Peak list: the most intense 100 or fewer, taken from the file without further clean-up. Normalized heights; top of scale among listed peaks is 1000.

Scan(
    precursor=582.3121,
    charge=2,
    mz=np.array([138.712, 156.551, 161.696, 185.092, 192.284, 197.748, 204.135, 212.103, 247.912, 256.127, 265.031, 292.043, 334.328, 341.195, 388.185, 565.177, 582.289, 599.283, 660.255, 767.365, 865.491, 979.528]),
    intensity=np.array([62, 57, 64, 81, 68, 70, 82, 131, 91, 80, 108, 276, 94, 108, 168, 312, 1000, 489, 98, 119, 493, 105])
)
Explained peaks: y2 204.135, y3 341.195, y8 865.491, y9 979.528, b2 185.092
Sequences that fit:
* SPNPNITVHGK: 90%
Mods: none | Theoretical neutral mass: 1162.6095 Da | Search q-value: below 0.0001 | From protein: 26S proteasome non-ATPase regulatory subunit 1 (LOC118267453, A0A2H1W0Q6) | Species: Spodoptera frugiperda | Measured neutral mass: 1162.610 Da | Residues whose order the peaks leave open: S1-P2, P4-V8, G10-K11

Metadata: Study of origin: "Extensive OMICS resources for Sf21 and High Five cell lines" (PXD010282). Species in the dataset: Spodoptera frugiperda and Trichoplusia ni. Conditions of this sample: strain: High Five; material: cells; extract: tryptic peptides, high pH reversed-phase prefractionated; method: MaxQuant Andromeda peak list, HCD FTMS. Cleavage enzyme: trypsin. Where isotope peaks gave a fragment's charge, it was converted to its singly charged m/z.